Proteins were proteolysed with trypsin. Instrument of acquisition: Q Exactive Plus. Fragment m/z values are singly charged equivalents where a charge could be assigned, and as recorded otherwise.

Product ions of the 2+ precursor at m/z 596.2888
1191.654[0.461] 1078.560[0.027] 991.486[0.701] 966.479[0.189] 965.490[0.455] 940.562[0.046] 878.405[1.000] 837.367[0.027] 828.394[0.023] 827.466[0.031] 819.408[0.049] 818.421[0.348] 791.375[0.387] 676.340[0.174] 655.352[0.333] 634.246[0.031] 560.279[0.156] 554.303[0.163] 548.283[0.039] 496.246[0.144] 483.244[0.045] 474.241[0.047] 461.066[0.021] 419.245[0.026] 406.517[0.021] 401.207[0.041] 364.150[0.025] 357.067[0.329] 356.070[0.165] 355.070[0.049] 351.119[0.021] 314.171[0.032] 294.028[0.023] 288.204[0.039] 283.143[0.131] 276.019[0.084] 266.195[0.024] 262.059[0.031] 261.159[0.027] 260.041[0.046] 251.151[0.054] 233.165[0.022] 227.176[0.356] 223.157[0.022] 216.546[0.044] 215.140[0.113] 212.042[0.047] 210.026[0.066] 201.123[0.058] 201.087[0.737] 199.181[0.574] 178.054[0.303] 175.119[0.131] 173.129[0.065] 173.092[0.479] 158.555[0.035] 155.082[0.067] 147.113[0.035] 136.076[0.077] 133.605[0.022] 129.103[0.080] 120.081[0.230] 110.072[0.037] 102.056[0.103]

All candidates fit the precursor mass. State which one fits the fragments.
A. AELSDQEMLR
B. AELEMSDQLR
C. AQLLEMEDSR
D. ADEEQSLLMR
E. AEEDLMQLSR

Best fit: A
In terms of matched b and y ions, the counts are 12 for A, 7 for B, 1 for C, 2 for D and 4 for E.

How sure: very strong, 99%
Ions assigned: y(1) +R (175.119); y(2) +L (288.204); y(3) +M (419.245); y(4) +E (548.283); y(5) +Q (676.340); y(6) +D (791.375); y(7) +S (878.405); y(8) +L (991.486); y(8)^2 (496.246); b(2) +AE (201.087); b(3) +L (314.171); b(4) +S (401.207); a(2) (173.092); LS-CO internal (173.129); LS internal (201.123); imm(E) (102.056)